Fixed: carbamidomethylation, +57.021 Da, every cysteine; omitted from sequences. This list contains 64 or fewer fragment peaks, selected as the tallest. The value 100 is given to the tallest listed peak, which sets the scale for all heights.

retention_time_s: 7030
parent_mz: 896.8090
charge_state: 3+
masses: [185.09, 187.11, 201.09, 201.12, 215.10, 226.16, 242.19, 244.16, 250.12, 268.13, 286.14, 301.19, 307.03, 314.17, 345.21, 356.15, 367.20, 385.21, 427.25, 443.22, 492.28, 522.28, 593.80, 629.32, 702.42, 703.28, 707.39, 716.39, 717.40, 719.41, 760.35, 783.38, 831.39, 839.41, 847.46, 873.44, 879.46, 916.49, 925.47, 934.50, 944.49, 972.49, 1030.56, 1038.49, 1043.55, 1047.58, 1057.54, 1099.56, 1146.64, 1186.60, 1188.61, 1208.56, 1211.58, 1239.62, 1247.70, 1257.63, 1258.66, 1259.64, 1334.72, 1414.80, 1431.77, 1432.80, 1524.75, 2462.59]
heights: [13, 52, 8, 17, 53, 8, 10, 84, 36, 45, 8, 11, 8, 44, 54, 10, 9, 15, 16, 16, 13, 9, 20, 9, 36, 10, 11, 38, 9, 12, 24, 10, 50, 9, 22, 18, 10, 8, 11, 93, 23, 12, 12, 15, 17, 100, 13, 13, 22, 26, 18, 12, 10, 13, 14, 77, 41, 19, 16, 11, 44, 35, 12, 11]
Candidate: DVVIKFPEEEAPSTVLSQNLFTPK
How sure: high
Modified residues: none; Elemental formula: C123H194N28O39; Calculated monoisotopic mass: 2687.4058 Da; Precursor error: -0.2 ppm; Intensity explained: 65%; Bond coverage: 16 of 23; Precursor neutral mass: 2687.405 Da
Annotation:
m/z 185.09: internal PS
m/z 187.11: a2
m/z 201.09: internal EA
m/z 201.12: internal TV
m/z 215.10: b2
m/z 226.16: y2-H2O
m/z 242.19: internal IK
m/z 244.16: y2
m/z 314.17: b3
m/z 345.21: y3
m/z 356.15: internal PEE
m/z 385.21: internal PSTV
m/z 427.25: b4
m/z 443.22: internal LSQN
m/z 492.28: y4
m/z 593.80: b10^2
m/z 629.32: b11^2
m/z 702.42: b6
m/z 707.39: y13-H2O^2
m/z 716.39: y13^2
m/z 719.41: y6
m/z 847.46: y7
m/z 916.49: y8-H2O
m/z 934.50: y8
m/z 1030.56: y9-NH3
m/z 1047.58: y9
m/z 1146.64: y10
m/z 1186.60: b10
m/z 1239.62: b11-H2O
m/z 1247.70: y11
m/z 1257.63: b11
m/z 1334.72: y12
m/z 1431.77: y13
m/z 1524.75: b14-H2O

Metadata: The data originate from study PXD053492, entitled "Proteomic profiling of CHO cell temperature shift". The biological source of the sample is Cricetulus griseus. The sample: strain: CHO-K1 (monoclonal antibody producing); material: cells; medium: SFM-II; treatment: 37 °C (no shift). Cleavage enzyme: trypsin. Precursors were fragmented using HCD; instrument: Orbitrap Eclipse.